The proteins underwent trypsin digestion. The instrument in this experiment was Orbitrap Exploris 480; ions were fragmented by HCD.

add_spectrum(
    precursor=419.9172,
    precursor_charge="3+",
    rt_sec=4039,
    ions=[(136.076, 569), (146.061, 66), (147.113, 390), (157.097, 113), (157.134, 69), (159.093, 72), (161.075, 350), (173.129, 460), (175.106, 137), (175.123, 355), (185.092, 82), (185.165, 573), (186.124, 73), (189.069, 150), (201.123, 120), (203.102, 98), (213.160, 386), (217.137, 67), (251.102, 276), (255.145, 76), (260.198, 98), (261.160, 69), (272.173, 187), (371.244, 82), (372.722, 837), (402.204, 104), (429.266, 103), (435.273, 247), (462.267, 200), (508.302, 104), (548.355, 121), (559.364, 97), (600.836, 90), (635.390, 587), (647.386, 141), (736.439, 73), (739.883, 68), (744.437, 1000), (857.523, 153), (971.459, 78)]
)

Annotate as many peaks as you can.
462.27 → y4
647.39 → y5
744.44 → y6
372.72 → y6(2+)
857.52 → y7
429.27 → y7(2+)
189.07 → b2
161.08 → a2

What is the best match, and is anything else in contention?
GMIVIPK[+57.0215]SVTR (90%)

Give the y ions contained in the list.
y4, y5, y6 and y7.